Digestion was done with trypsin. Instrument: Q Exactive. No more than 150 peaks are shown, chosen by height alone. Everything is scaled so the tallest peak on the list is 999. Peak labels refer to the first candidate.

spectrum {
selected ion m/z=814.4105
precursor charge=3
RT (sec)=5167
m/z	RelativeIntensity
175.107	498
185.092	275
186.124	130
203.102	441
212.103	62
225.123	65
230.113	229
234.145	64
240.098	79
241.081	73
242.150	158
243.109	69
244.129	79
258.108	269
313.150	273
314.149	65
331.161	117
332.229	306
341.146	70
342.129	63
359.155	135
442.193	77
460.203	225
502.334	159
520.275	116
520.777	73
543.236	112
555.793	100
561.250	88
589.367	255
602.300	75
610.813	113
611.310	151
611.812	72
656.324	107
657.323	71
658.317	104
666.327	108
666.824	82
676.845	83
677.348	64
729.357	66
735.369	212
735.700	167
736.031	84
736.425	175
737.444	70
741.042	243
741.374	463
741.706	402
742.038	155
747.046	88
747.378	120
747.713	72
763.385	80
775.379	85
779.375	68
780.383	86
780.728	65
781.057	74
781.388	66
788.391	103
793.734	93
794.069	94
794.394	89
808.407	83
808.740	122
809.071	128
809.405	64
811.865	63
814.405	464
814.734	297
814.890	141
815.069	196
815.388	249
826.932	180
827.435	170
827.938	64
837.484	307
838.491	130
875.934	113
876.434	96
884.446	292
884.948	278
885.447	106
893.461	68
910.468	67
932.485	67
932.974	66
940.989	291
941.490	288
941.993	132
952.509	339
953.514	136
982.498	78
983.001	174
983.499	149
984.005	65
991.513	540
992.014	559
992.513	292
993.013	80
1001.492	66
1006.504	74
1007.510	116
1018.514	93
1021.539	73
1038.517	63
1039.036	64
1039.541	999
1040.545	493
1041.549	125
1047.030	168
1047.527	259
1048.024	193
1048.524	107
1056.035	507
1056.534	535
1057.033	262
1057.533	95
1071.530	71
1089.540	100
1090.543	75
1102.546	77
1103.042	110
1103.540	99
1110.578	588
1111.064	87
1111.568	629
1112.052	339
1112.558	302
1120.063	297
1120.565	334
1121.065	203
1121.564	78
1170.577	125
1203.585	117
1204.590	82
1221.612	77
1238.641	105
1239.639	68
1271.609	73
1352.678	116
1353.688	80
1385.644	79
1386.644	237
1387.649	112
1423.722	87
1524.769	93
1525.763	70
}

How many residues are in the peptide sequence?
The peptide is 23 residues long.

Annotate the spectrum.
y3	332.229
y5	502.334
y6	589.367
y8	837.484
y9	952.509
y10	1039.541
y10(2+)	520.275
y11	1110.578
y11(2+)	555.793
y12	1238.641
y13	1352.678
y13(2+)	676.845
y14	1423.722
y15	1524.769
y16(2+)	826.932
y17(2+)	884.446
y18(2+)	940.989
y19(2+)	991.513
y20(2+)	1056.035
y21(2+)	1120.063
y21(3+)	747.046
y22(2+)	1170.577
y22(3+)	780.728
b2	203.102
b3	331.161
b4	460.203
b5	561.250
b10	1089.540
b11	1203.585
b11(2+)	602.300
b12(2+)	666.327
y10-H2O	1021.539
y12-NH3	1221.612
y12-H2O(2+)	610.813
y12-NH3(2+)	611.310
y17-NH3(2+)	875.934
y19-NH3(2+)	983.001
y20-H2O(2+)	1047.030
y20-NH3(2+)	1047.527
y21-H2O(2+)	1111.064
b2-H2O	185.092
b3-H2O	313.150
b4-H2O	442.193
b5-H2O	543.236
b6-H2O	656.324
b10-H2O	1071.530
b13-NH3	1385.644
a2	175.107
p-H2O(3+)	808.407
p(3+)	814.405
int GK	186.124
int TQ-H2O	212.103
int TQ	230.113
int QE-H2O	240.098
int NQ	243.109
int DK	244.129
int QE	258.108
int TQE-H2O	341.146
int TQE	359.155
y10(2+)+i	520.777
y12-NH3(2+)+i	611.812
b6-H2O+i	657.323
b12(2+)+i	666.824
y13(2+)+i	677.348
y21(3+)+i	747.378
y21(3+)+2i	747.713
y22(3+)+i	781.057
y22(3+)+2i	781.388
p-H2O(3+)+i	808.740
p-H2O(3+)+2i	809.071
p-H2O(3+)+3i	809.405
p(3+)+i	814.734
p(3+)+2i	815.069
y16(2+)+i	827.435
y16(2+)+2i	827.938
y8+i	838.491
y17-NH3(2+)+i	876.434
y17(2+)+i	884.948
y17(2+)+2i	885.447
y18(2+)+i	941.490
y18(2+)+2i	941.993
y9+i	953.514
y19-NH3(2+)+i	983.499
y19-NH3(2+)+2i	984.005
y19(2+)+i	992.014
y19(2+)+2i	992.513
y19(2+)+3i	993.013
y10+i	1040.545
y10+2i	1041.549
y20-NH3(2+)+i	1048.024
y20-NH3(2+)+2i	1048.524
y20(2+)+i	1056.534
y20(2+)+2i	1057.033
y20(2+)+3i	1057.533
b10+i	1090.543
y21(2+)+i	1120.565
y21(2+)+2i	1121.065
y21(2+)+3i	1121.564
b11+i	1204.590
y12+i	1239.639
y13+i	1353.688
y15+i	1525.763

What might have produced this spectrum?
{"TTQETIDKTANQASDTFSGIGKK": "99%"}